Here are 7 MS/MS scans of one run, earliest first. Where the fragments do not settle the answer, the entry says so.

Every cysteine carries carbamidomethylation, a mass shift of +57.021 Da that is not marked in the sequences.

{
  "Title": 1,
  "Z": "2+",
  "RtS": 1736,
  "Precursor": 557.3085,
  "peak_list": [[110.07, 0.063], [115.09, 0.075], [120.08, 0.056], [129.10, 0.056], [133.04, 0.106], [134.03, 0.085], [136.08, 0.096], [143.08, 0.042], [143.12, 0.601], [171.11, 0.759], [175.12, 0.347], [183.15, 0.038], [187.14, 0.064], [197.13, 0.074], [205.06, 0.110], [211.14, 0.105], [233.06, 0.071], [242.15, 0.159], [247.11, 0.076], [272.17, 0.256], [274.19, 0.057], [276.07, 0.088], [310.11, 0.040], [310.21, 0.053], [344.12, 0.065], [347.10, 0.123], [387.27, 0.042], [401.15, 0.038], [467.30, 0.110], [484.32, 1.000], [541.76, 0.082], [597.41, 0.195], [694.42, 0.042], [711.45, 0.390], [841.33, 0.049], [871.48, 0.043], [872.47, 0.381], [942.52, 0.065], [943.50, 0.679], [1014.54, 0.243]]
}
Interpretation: VAACN[Deamidated]LPIVR
How sure: confident
Not ruled out: none
Precursor mass error: +1.1 ppm | Observed mass: 1112.602 Da | Order not shown by the fragments: C4-N5
Annotation: 484.32: y4 | 171.11: b2 | 943.50: y8 | 143.12: a2 | 872.47: y7 | 175.12: y1 | 1014.54: y9 | 597.41: y5 | 242.15: b3 | 347.10: int(ACN[Deamidated]) | 467.30: y4-NH3 | 133.04: imm C(cam) | 211.14: int(LP) | 276.07: int(CN[Deamidated]) | 115.09: int(AA-CO) | 274.19: y2 | 310.21: int(PIV) | 387.27: y3 | 143.08: int(AA) | 183.15: int(LP-CO)

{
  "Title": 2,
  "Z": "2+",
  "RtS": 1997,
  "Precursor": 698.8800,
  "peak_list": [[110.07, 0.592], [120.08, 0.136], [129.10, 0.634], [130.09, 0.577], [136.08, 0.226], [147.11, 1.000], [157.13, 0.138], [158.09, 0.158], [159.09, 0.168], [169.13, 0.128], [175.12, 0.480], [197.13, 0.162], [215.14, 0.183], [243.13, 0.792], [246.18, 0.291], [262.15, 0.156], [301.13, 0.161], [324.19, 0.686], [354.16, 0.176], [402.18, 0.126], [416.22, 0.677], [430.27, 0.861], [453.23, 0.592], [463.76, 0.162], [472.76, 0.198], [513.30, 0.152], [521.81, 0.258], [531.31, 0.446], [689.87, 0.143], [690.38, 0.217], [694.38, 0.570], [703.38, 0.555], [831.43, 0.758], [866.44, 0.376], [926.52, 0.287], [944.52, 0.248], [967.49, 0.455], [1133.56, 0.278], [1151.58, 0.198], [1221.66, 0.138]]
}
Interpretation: [Gln->pyro-Glu]-QVLEIHYTPSVK
How sure: confident
Not ruled out: none
Precursor mass error: +4.0 ppm | Observed mass: 1395.745 Da | Order not shown by the fragments: Q1-L3, P9-S10
Annotation: 147.11: y1 | 430.27: y4 | 243.13: int(LE) | 831.43: y7 | 324.19: b3 | 416.22: y7^2 | 129.10: y1-H2O | 110.07: imm H | 453.23: b4 | 130.09: y1-NH3 | 694.38: y6 | 703.38: b6 | 967.49: b8 | 531.31: y5 | 866.44: b7 | 246.18: y2 | 1133.56: b10-H2O | 944.52: y8 | 136.08: imm Y | 472.76: y8^2 | 1151.58: b10 | 215.14: int(LE-CO) | 463.76: y8-H2O^2 | 301.13: int(HY) | 513.30: y5-H2O | 689.87: prec-H2O^2 | 402.18: int(HYT)

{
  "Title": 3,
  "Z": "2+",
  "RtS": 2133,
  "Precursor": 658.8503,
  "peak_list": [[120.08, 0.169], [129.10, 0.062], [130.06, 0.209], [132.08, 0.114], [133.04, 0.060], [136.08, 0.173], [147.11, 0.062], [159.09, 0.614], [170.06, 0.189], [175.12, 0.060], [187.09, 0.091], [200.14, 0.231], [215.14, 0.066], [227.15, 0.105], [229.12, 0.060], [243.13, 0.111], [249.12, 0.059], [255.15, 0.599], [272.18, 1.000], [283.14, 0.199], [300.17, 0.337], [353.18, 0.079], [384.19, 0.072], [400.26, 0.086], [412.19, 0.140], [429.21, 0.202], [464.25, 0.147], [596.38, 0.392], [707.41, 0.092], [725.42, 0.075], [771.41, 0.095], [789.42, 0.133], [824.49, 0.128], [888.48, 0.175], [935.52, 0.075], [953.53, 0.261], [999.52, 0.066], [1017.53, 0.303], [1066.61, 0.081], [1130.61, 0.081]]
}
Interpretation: WLEVEPVGM[Oxidation]LK
How sure: confident
Not ruled out: none
Precursor mass error: +1.1 ppm | Observed mass: 1315.686 Da | Order not shown by the fragments: E5-V7, G8-L10
Annotation: 272.18: a2 | 159.09: imm W | 596.38: y6-CH4SO | 300.17: b2 | 1017.53: y9 | 953.53: y9-CH4SO | 429.21: b3 | 888.48: y8 | 464.25: y4 | 789.42: y7 | 824.49: y8-CH4SO | 243.13: int(LE) | 771.41: y7-H2O | 400.26: y4-CH4SO | 1130.61: y10 | 1066.61: y10-CH4SO | 725.42: y7-CH4SO | 215.14: int(LE-CO) | 999.52: y9-H2O | 129.10: y1-H2O | 147.11: y1 | 229.12: int(EV)

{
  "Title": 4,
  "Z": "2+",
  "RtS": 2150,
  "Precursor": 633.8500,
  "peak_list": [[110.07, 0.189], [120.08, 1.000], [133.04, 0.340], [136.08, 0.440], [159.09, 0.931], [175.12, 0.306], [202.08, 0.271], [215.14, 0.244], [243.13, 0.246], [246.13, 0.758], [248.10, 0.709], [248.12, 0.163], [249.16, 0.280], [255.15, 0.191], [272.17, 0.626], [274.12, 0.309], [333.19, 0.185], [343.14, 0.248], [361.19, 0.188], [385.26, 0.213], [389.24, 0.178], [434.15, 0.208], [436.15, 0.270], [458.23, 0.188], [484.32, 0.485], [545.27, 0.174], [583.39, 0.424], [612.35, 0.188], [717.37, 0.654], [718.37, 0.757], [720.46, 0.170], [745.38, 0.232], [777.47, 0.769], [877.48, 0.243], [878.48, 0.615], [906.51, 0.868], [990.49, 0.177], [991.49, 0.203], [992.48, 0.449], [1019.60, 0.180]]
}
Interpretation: [Carbamyl]-GFIEGHVVIPR
How sure: confident
Not ruled out: none
Precursor mass error: -2.1 ppm | Observed mass: 1265.685 Da | Order not shown by the fragments: G1-F2, G5-H6
Annotation: 120.08: imm F | 906.51: y8 | 777.47: y7 | 248.10: b2 | 272.17: y2 | 484.32: y4 | 583.39: y5 | 175.12: y1 | 243.13: int(IE) | 215.14: int(IE-CO) | 385.26: y3 | 255.15: y2-NH3 | 110.07: imm H | 361.19: b3 | 333.19: a3 | 1019.60: y9 | 389.24: y7^2

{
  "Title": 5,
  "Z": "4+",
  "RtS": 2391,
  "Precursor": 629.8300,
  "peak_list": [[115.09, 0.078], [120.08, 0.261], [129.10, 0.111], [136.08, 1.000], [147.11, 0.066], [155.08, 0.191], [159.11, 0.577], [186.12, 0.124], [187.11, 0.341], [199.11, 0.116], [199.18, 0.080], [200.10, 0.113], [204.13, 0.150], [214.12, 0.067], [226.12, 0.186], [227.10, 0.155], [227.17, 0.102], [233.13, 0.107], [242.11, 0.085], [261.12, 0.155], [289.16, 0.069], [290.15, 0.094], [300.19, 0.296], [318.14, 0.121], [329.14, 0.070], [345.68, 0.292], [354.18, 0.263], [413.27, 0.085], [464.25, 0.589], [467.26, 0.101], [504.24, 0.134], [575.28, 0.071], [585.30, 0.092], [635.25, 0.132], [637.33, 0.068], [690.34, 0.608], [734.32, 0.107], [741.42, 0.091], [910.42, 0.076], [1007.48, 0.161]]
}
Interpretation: SVLLAQELPQ[Deamidated]QLTSPGYPEPYGK
How sure: doubtful
Not ruled out: SVLLAQELPQQ[Deamidated]LTSPGYPEPYGK (doubtful); SVLLAQELPQQLTSPGYPEPYGK with an M+1 precursor (doubtful)
Observed mass: 2515.291 Da
Annotation (top candidate): 136.08: imm Y | 690.34: y6 | 464.25: y4 | 159.11: a2 | 187.11: b2 | 300.19: b3 | 345.68: y6^2 | 155.08: int(PG) | 1007.48: y9 | 261.12: int(YP) | 227.10: int(PQ[Deamidated]) | 204.13: y2 | 504.24: y9^2 | 186.12: y2-H2O | 318.14: int(PGY) | 199.11: int(PQ[Deamidated]-CO) | 200.10: int(AQ) | 129.10: y1-H2O | 233.13: int(YP-CO) | 227.17: int(LL) | 741.42: b7 | 413.27: b4 | 242.11: int(SPG) | 199.18: int(LL-CO) | 910.42: y8 | 575.28: y5-H2O | 329.14: int(AQE) | 147.11: y1

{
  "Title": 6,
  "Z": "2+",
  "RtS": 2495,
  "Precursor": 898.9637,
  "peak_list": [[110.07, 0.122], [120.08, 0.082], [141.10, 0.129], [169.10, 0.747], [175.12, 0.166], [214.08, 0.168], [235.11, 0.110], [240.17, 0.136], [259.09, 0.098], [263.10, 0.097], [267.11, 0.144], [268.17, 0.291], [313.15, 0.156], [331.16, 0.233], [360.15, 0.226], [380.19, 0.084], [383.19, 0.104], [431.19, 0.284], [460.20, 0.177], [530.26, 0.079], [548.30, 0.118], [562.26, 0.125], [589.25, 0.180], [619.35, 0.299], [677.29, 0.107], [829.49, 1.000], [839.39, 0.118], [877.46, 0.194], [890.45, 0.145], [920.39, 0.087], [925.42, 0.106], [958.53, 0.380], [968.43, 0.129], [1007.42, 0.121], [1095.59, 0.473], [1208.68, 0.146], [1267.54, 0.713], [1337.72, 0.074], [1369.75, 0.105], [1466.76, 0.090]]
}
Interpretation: [Carbamyl]-STVEELHEPIPSLFR
How sure: confident
Not ruled out: none
Precursor mass error: +1.3 ppm | Observed mass: 1795.913 Da | Order not shown by the fragments: S1-V3, P9-I10, P11-F14
Annotation: 829.49: y7 | 1095.59: y9 | 958.53: y8 | 619.35: y5 | 331.16: b3 | 589.25: b5 | 460.20: b4 | 214.08: b2-H2O | 175.12: y1 | 313.15: b3-H2O | 1208.68: y10 | 890.45: prec-NH3^2 | 267.11: int(HE) | 968.43: b8 | 110.07: imm H | 548.30: y9^2 | 839.39: b7 | 259.09: int(EE) | 1466.76: y12 | 380.19: int(ELH) | 120.08: imm F | 1337.72: y11

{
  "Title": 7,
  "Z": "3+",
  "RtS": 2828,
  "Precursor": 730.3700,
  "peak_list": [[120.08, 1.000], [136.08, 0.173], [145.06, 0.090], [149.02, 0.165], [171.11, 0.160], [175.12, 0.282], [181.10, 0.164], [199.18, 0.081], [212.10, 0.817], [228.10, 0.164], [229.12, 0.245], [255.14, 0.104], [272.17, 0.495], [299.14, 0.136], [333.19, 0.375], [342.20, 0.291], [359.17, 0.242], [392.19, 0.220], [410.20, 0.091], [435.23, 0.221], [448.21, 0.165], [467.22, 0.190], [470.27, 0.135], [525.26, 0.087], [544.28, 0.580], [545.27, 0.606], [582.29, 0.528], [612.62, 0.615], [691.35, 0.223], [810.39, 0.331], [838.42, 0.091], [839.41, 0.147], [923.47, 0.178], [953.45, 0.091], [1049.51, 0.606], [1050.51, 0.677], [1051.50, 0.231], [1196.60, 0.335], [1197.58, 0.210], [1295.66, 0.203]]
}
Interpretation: LDLIGAPN[Deamidated]PTFPNFFPNSAR
How sure: leaning
Not ruled out: LDLIGAPNPTFPN[Deamidated]FFPNSAR (doubtful)
The peaks do not settle the modification site.
Observed mass: 2188.088 Da
Annotation (top candidate): 120.08: imm F | 1050.51: y9 iso1 | 1049.51: y9 | 544.28: y5 | 333.19: y3 | 342.20: b3 | 175.12: y1 | 229.12: b2 | 359.17: int(FPN) | 691.35: y6 | 299.14: int(PNS) | 838.42: y7 | 525.26: y9^2

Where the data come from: The sample under study is from Homo sapiens. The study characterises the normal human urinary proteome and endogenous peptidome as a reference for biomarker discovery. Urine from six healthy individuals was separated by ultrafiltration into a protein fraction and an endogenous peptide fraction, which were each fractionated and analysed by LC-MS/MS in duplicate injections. Sample conditions: material: urine; clinical group: healthy; extract: protein fraction (ultrafiltration retentate, digested); fraction: fraction 3-5; method: LC-MS/MS, Q Exactive. Which fragmentation method? HCD.